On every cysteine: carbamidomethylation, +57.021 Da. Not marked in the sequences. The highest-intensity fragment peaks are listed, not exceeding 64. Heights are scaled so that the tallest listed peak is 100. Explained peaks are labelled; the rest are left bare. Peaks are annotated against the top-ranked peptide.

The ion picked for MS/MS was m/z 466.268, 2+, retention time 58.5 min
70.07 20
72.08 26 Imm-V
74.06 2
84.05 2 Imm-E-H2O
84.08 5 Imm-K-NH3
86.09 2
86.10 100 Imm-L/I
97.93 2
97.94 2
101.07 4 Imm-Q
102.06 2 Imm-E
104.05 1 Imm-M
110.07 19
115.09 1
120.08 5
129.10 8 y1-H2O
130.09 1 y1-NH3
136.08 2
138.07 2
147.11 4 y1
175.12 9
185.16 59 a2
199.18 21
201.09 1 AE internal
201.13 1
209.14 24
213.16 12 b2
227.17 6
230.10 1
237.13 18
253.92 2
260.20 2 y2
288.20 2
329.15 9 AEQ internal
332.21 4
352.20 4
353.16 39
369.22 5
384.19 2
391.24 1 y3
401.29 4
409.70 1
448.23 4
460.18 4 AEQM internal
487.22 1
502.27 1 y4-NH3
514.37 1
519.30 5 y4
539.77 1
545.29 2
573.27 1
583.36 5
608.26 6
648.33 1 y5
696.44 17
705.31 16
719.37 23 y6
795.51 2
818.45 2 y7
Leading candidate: LVAEQMIK (confident, 99%)
PTMs: none; Elemental formula: C41H74N10O12S; Calculated monoisotopic mass: 930.5208 Da; Share of listed intensity explained: 52%; Bond coverage: 7 of 7; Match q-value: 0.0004; Source protein: 3-hydroxyacyl-CoA dehydrogenase type-2 (NEMVEDRAFT_v1g163220, A7RVM2); Residues whose order the peaks leave open: none

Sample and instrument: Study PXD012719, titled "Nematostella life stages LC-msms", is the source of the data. Species: Nematostella vectensis. Peptides were generated by digestion with trypsin. Fragmentation: HCD; instrument: Q Exactive.